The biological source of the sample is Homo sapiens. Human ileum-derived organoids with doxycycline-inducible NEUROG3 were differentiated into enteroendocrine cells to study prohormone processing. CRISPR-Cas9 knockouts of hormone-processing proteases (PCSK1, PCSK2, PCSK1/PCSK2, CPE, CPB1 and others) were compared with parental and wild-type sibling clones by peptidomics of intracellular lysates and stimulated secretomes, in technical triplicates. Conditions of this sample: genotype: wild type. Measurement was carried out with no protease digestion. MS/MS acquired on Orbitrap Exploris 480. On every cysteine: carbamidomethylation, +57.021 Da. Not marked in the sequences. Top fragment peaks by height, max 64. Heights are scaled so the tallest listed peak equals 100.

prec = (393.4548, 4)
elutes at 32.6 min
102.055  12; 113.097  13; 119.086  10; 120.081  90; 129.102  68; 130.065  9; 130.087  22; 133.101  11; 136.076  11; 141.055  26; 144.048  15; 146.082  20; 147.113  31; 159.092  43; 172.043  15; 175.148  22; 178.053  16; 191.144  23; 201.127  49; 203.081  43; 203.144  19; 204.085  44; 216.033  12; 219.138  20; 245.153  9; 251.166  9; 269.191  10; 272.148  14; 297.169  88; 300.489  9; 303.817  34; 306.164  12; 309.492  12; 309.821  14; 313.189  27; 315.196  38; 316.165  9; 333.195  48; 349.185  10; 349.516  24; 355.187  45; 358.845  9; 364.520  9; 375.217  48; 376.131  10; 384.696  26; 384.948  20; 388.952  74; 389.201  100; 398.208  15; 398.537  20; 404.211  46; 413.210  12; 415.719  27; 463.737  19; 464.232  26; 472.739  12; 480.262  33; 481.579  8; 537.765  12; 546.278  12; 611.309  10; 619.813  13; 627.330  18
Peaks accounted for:
- 147.113: y1
- 333.195: y2
- 480.262: y3
- 627.330: y4
- 415.719: b7++
- 472.739: b8++
- 546.278: b9++
- 364.520: b9+++
- 619.813: b10++
- 129.102: y1-H2O
- 130.087: y1-NH3
- 316.165: y2-NH3
- 463.737: b8-H2O++
- 464.232: b8-NH3++
- 537.765: b9-NH3++
- 102.055: a1
- 388.952: precursor-H2O++++
- 389.201: precursor-NH3++++
- 120.081: imm(F)
- 159.092: imm(W)
Best match: ERKAGCKNFFWK 0.90
Mods: only the fixed ones | Calculated monoisotopic mass: 1569.7875 Da | Share of listed intensity explained: 41% | Protein: Somatostatin (SST, P61278) | Residues: 100-111 | Order not shown by the fragments: E1-K7